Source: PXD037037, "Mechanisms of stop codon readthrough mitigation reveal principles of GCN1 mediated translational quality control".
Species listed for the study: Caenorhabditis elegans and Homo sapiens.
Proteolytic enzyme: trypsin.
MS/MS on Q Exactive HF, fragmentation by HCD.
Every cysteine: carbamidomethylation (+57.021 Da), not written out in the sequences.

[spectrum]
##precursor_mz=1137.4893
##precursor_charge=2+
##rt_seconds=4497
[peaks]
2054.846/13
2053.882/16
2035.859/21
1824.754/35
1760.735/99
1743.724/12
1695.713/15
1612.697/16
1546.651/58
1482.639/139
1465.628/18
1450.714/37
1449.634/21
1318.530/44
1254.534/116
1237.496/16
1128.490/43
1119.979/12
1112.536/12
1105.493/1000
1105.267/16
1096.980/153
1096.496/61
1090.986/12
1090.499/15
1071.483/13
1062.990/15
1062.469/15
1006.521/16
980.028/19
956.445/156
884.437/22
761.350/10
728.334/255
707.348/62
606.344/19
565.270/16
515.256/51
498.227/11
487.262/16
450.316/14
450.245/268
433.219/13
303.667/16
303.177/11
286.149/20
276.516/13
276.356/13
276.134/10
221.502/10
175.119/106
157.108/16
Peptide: RSAAEM[Oxidation]YGSSFDLDYDFQR
Confidence: near certain
Alternatives: none
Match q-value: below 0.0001; Protein: Isoform C1 of Heterogeneous nuclear ribonucleoproteins C1/C2 (HNRNPC, P07910-2); Location: 99-117; Precursor neutral mass: 2272.964 Da; Order not fixed by the main ion series: R1-E5, G8-F11, L13-D14
Peak annotations:
| m/z | ion |
|---|---|
| 157.108 | y1-H2O |
| 175.119 | y1 |
| 286.149 | y2-NH3 |
| 303.177 | y2 |
| 433.219 | y3-NH3 |
| 450.245 | y3 |
| 487.262 | a5 |
| 498.227 | b5-NH3 |
| 515.256 | b5 |
| 565.270 | y4 |
| 728.334 | y5 |
| 956.445 | y7 |
| 1071.483 | y8 |
| 1105.493 | precursor-CH4SO++ |
| 1128.490 | precursor-H2O++ |
| 1254.534 | b12-CH4SO |
| 1318.530 | b12 |
| 1449.634 | y12 |
| 1482.639 | b14-CH4SO |
| 1546.651 | b14 |
| 1612.697 | y13 |
| 1760.735 | b16-CH4SO |
| 1824.754 | b16 |
| 2035.859 | b18-CH4SO |
| 2053.882 | y18-CH4SO |